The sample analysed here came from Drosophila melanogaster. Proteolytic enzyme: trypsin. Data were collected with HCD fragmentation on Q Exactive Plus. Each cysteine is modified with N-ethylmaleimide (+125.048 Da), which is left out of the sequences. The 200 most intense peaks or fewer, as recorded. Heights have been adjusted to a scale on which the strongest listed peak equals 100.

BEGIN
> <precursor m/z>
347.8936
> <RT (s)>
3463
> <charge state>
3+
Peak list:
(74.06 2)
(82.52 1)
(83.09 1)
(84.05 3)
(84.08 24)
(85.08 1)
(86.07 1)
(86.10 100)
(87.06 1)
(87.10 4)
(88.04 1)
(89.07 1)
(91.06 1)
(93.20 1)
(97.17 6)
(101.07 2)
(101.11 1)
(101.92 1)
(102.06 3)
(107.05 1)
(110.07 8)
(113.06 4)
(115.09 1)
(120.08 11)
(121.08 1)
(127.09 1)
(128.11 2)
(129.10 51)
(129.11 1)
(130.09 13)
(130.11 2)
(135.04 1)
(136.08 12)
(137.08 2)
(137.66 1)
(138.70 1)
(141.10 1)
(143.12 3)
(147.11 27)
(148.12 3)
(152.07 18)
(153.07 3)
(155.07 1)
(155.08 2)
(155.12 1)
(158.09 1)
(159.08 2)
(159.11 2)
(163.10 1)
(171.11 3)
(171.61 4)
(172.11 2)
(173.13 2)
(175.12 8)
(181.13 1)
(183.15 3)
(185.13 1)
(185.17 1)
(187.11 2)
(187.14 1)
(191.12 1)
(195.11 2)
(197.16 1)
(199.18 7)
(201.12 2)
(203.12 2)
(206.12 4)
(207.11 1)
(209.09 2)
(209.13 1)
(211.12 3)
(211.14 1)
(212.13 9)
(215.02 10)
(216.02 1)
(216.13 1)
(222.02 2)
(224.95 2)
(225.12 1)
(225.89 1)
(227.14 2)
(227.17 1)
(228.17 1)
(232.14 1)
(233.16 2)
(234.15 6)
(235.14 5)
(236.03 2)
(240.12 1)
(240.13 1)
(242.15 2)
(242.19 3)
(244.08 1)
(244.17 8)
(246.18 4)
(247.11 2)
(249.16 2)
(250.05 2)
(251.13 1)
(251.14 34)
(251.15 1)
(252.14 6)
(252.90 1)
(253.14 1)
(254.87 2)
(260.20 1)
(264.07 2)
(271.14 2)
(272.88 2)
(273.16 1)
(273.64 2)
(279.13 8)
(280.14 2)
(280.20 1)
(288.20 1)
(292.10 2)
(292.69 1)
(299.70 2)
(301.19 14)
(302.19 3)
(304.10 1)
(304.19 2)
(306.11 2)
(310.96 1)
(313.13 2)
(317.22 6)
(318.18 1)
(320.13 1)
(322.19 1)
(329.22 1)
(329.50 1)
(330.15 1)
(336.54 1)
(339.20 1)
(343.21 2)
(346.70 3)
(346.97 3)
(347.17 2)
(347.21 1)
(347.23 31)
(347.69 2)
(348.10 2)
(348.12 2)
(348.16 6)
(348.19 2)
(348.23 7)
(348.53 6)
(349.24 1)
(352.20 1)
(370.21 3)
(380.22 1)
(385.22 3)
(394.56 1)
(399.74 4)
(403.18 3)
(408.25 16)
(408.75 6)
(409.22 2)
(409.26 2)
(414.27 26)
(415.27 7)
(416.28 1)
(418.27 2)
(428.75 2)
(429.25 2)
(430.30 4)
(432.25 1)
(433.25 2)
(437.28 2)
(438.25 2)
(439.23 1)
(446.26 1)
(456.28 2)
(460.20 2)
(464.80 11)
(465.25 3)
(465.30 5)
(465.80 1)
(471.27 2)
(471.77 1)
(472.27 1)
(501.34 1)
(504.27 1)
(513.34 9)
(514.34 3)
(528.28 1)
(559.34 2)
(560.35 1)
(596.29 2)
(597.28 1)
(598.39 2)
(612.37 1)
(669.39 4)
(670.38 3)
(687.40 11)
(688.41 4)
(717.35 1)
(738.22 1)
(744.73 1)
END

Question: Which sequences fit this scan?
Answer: IIKQELAVK
Assignment confidence: 99%
Close rivals: none

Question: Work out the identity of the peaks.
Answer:
mz,ion
74.06,y1++
84.05,Imm-E-H2O
84.08,Imm-K-NH3
85.08,Imm-K-NH3 isotope
86.10,Imm-L/I
87.10,Imm-L/I isotope
101.07,Imm-Q
101.11,Imm-K
102.06,Imm-E
129.10,y1-H2O
130.09,y1-NH3
130.11,y1-H2O isotope
147.11,y1
148.12,y1 isotope
159.11,y3++
199.18,a2
227.17,b2
228.17,y2-H2O
233.16,b4-H2O++
246.18,y2
317.22,y3
399.74,y7-NH3++
408.25,y7++
408.75,y7++ isotope
409.26,y7++ 2nd isotope
430.30,y4
456.28,y8-NH3++
464.80,y8++
465.30,y8++ isotope
465.80,y8++ 2nd isotope
559.34,y5
560.35,y5 isotope
612.37,b5
669.39,y6-H2O
670.38,y6-NH3
687.40,y6
688.41,y6 isotope

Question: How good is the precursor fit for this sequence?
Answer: The error is -0.4 ppm relative to the theoretical m/z of 347.8937.